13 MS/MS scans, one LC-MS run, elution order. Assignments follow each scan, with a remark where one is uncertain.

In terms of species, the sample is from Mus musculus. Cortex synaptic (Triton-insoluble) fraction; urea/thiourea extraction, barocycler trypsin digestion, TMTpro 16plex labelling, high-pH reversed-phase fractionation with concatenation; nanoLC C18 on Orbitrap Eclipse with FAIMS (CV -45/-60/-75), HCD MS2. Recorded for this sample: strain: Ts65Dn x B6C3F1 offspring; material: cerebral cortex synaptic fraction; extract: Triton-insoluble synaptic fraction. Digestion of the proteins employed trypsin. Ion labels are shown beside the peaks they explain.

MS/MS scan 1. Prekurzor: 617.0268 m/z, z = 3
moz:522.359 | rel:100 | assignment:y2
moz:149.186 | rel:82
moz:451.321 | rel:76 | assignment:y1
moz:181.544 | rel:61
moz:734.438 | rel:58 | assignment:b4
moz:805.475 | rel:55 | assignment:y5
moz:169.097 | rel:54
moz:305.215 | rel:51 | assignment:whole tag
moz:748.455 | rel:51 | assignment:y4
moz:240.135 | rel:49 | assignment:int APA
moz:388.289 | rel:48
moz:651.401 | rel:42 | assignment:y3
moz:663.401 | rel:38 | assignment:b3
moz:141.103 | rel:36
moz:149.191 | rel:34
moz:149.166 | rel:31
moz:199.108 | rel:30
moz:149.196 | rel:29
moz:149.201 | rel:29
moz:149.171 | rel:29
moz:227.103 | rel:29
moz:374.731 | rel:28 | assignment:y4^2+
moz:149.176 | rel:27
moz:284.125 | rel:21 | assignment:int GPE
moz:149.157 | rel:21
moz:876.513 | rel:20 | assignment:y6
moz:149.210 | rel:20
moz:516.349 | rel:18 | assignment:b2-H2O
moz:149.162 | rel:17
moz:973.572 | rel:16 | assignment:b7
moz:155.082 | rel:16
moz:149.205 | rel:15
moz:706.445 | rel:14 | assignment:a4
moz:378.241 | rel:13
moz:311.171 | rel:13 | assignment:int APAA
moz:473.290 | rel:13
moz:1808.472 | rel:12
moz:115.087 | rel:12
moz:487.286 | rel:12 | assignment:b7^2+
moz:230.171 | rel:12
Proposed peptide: K(+304.21)TEAPAAAGPEAK(+304.21)
Match probability: 0.90
Also possible: (+304.21)-KTEAPAAAGPEAK(+304.21) 0.05
Localization is not certain.
Chemical formula: C69[13C]14H139N17[15N]4O25
Theoretical neutral mass: 1848.0602 Da
Taxon: Mus musculus
Stretches of unproven order: K1-E3, P5-A7

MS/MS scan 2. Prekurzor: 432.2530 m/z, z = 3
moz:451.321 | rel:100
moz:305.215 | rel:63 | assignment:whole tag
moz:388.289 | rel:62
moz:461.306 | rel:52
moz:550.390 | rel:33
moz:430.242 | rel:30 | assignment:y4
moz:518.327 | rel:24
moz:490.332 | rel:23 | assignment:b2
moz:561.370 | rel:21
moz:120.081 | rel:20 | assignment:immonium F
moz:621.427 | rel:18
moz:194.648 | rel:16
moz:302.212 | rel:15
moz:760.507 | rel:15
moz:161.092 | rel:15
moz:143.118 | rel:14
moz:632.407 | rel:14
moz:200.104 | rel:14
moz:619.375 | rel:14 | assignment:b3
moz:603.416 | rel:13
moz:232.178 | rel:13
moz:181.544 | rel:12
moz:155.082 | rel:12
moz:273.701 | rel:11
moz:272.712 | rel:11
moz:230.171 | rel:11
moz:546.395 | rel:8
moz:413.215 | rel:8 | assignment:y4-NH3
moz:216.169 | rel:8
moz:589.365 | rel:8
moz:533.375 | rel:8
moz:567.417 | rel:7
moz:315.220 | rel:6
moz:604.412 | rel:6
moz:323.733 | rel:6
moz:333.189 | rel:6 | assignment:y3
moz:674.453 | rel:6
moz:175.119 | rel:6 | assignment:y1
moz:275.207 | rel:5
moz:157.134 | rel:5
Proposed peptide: K(+304.21)GEFVPGTR
Match probability: 0.85
Also possible: another sequence or form 0.15
Chemical formula: C52[13C]7H96N14[15N]2O16
Theoretical neutral mass: 1293.7366 Da
Taxon: Mus musculus
Stretches of unproven order: K1-G2, F4-V5, G7-T8

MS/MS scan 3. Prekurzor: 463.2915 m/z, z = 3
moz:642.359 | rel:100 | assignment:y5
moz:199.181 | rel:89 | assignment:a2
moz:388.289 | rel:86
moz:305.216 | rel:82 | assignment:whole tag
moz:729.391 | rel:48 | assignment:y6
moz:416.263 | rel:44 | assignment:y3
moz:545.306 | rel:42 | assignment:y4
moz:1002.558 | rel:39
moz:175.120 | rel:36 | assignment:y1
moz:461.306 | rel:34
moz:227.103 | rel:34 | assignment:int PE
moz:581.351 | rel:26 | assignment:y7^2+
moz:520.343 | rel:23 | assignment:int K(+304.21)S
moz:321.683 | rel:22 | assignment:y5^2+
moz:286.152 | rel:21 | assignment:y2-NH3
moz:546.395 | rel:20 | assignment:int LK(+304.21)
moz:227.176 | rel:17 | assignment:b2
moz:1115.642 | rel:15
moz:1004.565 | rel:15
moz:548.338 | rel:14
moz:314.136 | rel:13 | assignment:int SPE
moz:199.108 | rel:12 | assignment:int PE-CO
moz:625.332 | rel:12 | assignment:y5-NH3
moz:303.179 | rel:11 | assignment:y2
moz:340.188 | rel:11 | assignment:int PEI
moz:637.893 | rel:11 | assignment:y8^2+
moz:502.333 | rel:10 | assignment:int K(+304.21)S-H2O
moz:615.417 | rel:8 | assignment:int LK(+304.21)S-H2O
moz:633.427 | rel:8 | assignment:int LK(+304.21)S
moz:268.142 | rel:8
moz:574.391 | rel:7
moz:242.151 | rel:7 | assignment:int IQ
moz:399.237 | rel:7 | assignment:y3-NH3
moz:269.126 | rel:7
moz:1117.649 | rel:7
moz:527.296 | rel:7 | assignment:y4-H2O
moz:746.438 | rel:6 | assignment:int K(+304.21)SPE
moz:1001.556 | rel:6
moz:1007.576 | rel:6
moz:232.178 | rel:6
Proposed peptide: ILK(+304.21)SPEIQR
Match probability: 0.99
Also possible: nothing close
Chemical formula: C56[13C]7H111N15[15N]2O17
Theoretical neutral mass: 1386.8519 Da
Taxon: Mus musculus
Stretches of unproven order: none

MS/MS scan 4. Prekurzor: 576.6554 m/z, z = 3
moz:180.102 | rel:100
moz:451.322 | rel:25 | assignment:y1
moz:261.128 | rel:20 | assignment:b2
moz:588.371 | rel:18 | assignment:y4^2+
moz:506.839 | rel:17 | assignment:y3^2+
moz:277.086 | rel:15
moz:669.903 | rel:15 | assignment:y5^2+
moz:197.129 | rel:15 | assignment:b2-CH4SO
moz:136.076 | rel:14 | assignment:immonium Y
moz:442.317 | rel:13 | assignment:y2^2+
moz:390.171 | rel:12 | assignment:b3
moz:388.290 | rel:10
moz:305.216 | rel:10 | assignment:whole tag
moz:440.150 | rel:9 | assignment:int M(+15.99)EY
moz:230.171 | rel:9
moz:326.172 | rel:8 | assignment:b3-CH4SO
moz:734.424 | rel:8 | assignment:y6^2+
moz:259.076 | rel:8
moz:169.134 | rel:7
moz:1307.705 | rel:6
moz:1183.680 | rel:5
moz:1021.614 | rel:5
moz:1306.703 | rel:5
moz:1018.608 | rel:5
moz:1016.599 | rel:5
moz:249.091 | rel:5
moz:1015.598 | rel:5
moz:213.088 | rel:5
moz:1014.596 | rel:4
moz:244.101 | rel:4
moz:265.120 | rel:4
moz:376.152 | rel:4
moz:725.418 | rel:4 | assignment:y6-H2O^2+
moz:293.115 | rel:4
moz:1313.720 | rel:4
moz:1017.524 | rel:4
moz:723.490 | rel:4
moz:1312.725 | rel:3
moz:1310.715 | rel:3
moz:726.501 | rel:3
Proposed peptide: IM(+15.99)EYYEK(+304.21)K(+304.21)
Match probability: 0.99
Also possible: nothing close
Chemical formula: C67[13C]14H128N12[15N]4O22S
Theoretical neutral mass: 1726.9461 Da
Taxon: Mus musculus
Stretches of unproven order: I1-M2

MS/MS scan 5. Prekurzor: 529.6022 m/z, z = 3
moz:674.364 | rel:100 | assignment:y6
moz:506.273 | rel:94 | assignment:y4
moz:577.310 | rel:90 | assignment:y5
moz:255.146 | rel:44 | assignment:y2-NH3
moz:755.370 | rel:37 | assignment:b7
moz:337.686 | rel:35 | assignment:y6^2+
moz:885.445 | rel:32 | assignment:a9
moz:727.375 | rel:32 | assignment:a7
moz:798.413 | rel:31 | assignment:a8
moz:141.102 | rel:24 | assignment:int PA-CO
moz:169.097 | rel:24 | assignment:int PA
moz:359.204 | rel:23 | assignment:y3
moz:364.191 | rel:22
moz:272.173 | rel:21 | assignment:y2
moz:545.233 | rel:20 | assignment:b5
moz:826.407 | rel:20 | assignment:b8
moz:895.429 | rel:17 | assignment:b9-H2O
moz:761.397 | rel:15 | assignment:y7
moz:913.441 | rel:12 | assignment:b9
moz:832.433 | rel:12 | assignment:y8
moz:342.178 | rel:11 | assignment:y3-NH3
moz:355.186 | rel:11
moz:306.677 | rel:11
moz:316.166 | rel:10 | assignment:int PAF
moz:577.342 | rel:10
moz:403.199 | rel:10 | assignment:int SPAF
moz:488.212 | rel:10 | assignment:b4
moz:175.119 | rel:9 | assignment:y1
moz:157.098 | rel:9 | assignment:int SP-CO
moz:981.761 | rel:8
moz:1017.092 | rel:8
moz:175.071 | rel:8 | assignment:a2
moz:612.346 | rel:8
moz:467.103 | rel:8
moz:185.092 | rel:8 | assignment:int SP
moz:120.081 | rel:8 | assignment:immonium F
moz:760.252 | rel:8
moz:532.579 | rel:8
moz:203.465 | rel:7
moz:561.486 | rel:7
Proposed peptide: DSERGPLASPAFSPR
Match probability: 0.99
Also possible: nothing close
Chemical formula: C68H107N21O23
Theoretical neutral mass: 1585.7849 Da
Taxon: Mus musculus
Stretches of unproven order: D1-R4, P6-L7

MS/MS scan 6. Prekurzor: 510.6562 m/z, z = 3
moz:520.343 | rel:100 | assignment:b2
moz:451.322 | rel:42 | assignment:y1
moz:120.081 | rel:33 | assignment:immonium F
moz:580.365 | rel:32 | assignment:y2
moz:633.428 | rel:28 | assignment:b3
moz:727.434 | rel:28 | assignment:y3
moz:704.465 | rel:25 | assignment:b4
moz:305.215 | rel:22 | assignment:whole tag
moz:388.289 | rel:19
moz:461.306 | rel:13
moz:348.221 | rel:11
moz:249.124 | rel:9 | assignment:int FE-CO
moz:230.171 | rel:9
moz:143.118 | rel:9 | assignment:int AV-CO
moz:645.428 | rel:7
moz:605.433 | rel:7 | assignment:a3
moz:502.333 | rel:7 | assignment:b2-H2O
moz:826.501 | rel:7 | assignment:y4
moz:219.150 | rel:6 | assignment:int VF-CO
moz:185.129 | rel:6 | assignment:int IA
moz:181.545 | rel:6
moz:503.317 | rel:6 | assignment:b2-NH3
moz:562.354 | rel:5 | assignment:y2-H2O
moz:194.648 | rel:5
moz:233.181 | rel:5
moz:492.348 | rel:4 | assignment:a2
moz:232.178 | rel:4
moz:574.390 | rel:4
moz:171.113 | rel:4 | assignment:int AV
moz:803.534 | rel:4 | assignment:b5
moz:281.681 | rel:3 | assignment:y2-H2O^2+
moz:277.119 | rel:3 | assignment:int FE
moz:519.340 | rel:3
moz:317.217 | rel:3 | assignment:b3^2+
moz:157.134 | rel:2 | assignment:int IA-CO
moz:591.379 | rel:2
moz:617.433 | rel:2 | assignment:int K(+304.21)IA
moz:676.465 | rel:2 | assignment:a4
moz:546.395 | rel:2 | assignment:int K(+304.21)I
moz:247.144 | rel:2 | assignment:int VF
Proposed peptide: SK(+304.21)IAVFEK(+304.21)
Match probability: 0.99
Also possible: nothing close
Chemical formula: C59[13C]14H122N12[15N]4O18
Theoretical neutral mass: 1528.9474 Da
Taxon: Mus musculus
Stretches of unproven order: S1-K2

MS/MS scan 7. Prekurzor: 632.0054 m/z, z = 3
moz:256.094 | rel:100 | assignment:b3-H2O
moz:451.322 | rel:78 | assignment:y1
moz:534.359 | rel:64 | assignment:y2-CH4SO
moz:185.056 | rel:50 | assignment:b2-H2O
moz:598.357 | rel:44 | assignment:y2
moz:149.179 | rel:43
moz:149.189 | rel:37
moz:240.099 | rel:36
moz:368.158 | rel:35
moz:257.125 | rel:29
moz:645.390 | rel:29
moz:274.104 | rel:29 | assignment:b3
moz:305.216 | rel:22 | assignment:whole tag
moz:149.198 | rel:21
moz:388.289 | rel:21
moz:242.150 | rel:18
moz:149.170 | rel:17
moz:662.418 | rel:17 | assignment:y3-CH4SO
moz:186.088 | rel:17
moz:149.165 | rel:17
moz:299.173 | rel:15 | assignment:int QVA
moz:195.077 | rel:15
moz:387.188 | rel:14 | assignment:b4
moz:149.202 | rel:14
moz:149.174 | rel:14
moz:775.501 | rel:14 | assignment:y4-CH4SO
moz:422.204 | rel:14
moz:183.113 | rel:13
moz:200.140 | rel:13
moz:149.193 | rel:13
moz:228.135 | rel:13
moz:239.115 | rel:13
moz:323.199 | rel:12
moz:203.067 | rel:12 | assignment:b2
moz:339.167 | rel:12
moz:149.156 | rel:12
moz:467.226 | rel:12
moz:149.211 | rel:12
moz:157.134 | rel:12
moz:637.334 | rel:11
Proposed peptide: DSAIQQQVANLQM(+15.99)K(+304.21)
Match probability: 0.80
Also possible: another sequence or form 0.20

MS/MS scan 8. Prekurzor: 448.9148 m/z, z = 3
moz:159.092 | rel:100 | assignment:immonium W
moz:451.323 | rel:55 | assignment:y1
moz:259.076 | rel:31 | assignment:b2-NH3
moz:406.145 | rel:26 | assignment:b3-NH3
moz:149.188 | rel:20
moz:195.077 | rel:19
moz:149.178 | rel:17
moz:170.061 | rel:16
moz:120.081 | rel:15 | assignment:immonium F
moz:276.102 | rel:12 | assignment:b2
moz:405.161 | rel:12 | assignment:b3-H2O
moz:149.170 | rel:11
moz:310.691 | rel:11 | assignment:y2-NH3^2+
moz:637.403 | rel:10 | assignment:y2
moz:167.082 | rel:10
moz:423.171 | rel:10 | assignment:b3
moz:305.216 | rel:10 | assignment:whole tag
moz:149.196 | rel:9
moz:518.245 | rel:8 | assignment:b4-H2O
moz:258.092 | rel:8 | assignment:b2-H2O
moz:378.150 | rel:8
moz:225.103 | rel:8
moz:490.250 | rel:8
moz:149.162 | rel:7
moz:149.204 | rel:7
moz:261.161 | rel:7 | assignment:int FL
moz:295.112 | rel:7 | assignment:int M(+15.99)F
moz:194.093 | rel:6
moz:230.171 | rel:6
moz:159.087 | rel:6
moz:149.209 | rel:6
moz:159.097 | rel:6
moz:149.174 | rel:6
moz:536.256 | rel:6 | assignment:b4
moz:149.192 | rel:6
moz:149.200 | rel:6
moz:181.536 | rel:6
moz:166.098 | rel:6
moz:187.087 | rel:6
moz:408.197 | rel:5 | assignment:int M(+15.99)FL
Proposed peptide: QM(+15.99)FLATWK(+304.21)
Match probability: 0.99
Also possible: nothing close
Chemical formula: C57[13C]7H98N12[15N]2O15S
Theoretical neutral mass: 1343.7232 Da
Taxon: Mus musculus
Stretches of unproven order: Q1-M2, A5-T6

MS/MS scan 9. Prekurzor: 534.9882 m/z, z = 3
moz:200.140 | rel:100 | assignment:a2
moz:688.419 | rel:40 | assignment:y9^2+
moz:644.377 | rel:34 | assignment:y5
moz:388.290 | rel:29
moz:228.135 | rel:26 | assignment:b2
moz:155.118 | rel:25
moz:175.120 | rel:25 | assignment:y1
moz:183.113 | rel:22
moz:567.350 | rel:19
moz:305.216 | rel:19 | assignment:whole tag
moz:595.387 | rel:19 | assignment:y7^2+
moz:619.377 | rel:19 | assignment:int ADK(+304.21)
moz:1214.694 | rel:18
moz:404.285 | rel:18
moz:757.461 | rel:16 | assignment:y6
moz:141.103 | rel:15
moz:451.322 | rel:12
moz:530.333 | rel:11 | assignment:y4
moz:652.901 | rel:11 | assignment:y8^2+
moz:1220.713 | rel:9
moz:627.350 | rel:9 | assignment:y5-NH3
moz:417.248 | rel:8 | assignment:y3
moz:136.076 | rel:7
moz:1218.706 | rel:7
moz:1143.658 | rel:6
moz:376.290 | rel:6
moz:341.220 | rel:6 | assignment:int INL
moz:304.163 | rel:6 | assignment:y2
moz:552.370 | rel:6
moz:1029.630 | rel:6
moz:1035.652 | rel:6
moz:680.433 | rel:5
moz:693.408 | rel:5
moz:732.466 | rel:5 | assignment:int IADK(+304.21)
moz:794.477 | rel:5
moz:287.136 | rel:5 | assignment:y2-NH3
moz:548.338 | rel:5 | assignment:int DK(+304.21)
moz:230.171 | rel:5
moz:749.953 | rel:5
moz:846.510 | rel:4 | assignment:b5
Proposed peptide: NIADK(+304.21)INLIER
Match probability: 0.99
Also possible: nothing close
Chemical formula: C64[13C]7H124N18[15N]2O21
Theoretical neutral mass: 1601.9425 Da
Taxon: Mus musculus
Stretches of unproven order: N1-I2

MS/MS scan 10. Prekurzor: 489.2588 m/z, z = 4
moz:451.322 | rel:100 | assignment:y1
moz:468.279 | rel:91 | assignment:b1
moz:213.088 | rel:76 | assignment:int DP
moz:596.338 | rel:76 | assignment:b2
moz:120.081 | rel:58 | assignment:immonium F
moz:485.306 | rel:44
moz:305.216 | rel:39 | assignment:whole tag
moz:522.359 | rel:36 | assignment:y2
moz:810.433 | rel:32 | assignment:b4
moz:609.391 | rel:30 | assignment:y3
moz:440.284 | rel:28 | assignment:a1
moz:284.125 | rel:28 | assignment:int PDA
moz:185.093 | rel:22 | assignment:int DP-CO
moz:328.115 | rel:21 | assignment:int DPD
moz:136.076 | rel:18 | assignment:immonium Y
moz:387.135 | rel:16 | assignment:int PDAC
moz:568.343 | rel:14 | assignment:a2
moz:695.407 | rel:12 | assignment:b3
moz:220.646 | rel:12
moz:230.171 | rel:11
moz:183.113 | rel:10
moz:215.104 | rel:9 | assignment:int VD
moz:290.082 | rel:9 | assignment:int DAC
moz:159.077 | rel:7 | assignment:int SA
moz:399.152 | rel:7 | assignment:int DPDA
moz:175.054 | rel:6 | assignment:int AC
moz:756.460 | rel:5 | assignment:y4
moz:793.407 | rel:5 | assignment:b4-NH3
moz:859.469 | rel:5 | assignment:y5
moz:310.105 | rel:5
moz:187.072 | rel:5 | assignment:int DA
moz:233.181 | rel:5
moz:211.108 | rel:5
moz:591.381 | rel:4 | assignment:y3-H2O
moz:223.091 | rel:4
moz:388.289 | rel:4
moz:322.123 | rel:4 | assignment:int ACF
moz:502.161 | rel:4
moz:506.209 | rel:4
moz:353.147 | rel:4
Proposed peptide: (+304.21)-YQVDPDACFSAK(+304.21) with an M+2 precursor
Match probability: 0.99
Also possible: nothing close
Chemical formula: C75[13C]14H136N16[15N]4O26S
Theoretical neutral mass: 1951.0006 Da
Taxon: Mus musculus
Stretches of unproven order: P5-A7

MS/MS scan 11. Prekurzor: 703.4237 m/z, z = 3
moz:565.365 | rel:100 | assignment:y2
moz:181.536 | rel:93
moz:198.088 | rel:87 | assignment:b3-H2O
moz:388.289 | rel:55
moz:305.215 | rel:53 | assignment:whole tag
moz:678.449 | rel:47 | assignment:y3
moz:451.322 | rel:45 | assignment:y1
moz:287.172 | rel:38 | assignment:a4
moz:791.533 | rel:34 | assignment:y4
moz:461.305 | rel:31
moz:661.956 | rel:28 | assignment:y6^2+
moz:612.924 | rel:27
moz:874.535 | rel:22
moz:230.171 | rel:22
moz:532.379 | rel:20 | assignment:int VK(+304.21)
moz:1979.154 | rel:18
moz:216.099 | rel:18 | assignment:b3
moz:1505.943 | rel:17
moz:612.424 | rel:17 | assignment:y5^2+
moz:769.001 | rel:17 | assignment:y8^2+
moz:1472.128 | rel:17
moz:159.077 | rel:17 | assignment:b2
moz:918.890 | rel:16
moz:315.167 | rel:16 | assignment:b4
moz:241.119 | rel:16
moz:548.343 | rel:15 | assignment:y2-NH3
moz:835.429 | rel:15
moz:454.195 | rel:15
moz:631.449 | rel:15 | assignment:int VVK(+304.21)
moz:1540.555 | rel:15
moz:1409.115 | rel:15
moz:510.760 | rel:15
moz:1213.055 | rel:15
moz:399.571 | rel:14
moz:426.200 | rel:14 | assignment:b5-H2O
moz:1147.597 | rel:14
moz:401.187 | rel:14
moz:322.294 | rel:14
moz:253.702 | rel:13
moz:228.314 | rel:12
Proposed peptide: ASGVEGADVVK(+304.21)LLNK(+304.21)
Match probability: 0.99
Also possible: nothing close
Chemical formula: C81[13C]14H164N20[15N]4O28
Theoretical neutral mass: 2107.2498 Da
Taxon: Mus musculus
Stretches of unproven order: A1-S2, E5-A7, D8-V9

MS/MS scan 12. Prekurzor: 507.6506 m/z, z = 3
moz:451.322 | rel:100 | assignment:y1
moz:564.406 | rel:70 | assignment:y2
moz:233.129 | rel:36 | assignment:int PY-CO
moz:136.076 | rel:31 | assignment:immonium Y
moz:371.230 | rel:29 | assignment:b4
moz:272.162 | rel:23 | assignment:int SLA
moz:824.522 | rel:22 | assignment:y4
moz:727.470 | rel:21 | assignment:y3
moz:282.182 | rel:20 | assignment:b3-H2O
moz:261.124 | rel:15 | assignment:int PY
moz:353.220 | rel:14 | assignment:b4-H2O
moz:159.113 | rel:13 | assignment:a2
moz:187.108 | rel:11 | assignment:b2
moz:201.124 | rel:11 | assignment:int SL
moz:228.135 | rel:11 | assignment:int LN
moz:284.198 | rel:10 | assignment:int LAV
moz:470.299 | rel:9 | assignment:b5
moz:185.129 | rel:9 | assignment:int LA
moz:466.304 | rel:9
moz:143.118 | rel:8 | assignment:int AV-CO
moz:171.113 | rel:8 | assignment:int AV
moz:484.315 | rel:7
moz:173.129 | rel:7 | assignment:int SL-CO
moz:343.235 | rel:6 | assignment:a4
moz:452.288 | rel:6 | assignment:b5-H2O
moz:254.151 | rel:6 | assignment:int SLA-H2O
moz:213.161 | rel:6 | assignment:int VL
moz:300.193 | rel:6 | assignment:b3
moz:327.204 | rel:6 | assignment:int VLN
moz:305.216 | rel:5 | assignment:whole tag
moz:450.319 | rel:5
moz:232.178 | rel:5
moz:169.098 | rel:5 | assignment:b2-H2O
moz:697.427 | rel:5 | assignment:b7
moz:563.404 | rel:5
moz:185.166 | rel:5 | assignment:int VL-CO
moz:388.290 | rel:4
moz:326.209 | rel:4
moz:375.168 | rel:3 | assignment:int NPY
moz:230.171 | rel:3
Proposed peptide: VSLAVLNPYIK(+304.21)
Match probability: 0.99
Also possible: nothing close
Chemical formula: C66[13C]7H122N14[15N]2O18
Theoretical neutral mass: 1519.9299 Da
Taxon: Mus musculus
Stretches of unproven order: V1-S2, L6-N7

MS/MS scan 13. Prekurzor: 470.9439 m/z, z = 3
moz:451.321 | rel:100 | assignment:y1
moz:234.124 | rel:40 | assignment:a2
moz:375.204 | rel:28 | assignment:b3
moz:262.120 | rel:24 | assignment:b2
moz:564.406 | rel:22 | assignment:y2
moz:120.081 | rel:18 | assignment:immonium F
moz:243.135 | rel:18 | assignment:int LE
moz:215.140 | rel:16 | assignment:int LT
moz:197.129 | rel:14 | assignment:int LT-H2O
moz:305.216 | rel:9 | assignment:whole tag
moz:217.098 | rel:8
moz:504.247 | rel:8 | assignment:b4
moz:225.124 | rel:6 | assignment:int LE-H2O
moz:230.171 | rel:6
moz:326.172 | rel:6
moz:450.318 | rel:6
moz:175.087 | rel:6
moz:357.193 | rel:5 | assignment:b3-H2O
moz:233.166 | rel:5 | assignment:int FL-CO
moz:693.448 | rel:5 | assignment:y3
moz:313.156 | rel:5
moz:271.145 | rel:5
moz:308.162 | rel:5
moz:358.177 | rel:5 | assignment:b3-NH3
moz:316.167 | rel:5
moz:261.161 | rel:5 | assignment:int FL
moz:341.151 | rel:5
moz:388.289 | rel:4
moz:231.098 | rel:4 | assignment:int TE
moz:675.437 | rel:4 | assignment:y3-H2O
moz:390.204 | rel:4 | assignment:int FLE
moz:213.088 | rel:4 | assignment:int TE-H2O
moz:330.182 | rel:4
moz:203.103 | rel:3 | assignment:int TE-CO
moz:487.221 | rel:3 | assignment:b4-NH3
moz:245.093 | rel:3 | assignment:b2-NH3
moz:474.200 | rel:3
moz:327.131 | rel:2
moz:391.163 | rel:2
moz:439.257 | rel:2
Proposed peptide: NFLELTELK(+304.21)
Match probability: 0.99
Also possible: nothing close
Chemical formula: C59[13C]7H108N12[15N]2O19
Theoretical neutral mass: 1409.8091 Da
Taxon: Mus musculus
Stretches of unproven order: N1-F2, L5-T6